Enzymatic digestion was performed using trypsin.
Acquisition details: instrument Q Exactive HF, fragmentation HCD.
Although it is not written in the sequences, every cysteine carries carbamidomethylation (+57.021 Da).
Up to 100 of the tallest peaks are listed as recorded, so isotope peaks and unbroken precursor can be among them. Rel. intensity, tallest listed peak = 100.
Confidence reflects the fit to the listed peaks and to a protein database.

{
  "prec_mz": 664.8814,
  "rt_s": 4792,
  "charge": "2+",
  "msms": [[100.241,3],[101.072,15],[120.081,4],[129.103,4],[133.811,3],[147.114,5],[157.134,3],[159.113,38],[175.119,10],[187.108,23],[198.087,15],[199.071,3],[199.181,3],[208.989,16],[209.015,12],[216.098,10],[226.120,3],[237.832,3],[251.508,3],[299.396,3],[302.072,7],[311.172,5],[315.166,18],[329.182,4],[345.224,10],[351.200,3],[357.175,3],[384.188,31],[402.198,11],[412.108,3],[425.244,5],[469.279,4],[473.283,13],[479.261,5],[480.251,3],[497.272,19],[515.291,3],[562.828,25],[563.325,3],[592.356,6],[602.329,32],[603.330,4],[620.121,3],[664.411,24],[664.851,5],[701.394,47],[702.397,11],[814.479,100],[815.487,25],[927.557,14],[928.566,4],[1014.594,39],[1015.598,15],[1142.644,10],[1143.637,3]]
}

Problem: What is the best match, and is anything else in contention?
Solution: SVQSILVEQGLR
Estimated probability: 99%

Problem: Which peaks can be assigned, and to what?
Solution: 175.119 y1; 345.224 y3; 473.283 y4; 602.329 y5; 701.394 y6; 351.200 y6^2; 814.479 y7; 927.557 y8; 1014.594 y9; 1142.644 y10; 187.108 b2; 315.166 b3; 402.198 b4; 562.828 y10-H2O^2; 384.188 b4-H2O; 497.272 b5-H2O; 159.113 a2; 198.087 internal-QS-H2O; 216.098 internal-QS; 311.172 internal-QSI-H2O; 329.182 internal-QSI; 357.175 internal-VEQ; 101.072 imm(Q); 563.325 y10-H2O^2+i; 603.330 y5+i; 702.397 y6+i; 815.487 y7+i; 928.566 y8+i; 1015.598 y9+i; 1143.637 y10+i

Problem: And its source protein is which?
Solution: Alpha/beta hydrolase fold-3 domain-containing protein (BSQ49_08000, A0A3Q8CZH3, Liquorilactobacillus hordei), residues 26 to 37.

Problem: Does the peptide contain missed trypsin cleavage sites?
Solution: None present.